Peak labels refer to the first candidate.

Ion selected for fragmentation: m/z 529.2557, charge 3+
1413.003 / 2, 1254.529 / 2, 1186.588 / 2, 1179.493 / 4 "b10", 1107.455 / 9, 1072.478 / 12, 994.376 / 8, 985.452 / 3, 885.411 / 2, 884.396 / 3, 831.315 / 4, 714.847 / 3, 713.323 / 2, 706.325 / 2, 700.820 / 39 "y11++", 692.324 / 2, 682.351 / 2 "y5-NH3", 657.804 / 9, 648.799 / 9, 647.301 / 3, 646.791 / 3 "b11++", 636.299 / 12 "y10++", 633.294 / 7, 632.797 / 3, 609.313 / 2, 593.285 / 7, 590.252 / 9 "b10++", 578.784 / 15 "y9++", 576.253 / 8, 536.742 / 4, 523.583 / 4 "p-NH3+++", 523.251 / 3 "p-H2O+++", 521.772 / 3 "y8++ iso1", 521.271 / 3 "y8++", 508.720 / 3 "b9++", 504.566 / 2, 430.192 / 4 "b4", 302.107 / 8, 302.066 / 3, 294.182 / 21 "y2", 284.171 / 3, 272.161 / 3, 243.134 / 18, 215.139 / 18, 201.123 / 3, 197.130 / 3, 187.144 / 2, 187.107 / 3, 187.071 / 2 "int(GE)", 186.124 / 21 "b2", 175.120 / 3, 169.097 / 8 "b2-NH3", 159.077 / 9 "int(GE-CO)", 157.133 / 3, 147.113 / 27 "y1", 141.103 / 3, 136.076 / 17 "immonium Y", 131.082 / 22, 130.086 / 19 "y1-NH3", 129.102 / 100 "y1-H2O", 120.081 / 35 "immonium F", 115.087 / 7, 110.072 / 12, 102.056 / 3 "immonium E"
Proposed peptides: {"GKEDDRGEEYLFK": "very high, 99%"}
Modifications: none | Theoretical neutral mass: 1584.7420 Da | Precursor mass error: +2.1 ppm | Share of listed intensity explained: 62% | Bonds covered: 8 of 12 | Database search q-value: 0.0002

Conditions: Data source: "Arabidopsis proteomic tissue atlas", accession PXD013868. Source species: Arabidopsis thaliana. Atlas of the proteome and phosphoproteome of 30 tissues of Arabidopsis thaliana Col-0, with protein complex profiling by size-exclusion chromatography in leaf, flower and root, and a seed protein chase experiment with cycloheximide or MG132 over 8 to 24 h. Each sample was deeply fractionated offline, so runs are fractions of samples. enzyme=trypsin. The peptide ions were fragmented by HCD; the mass spectrometer was Q Exactive HF.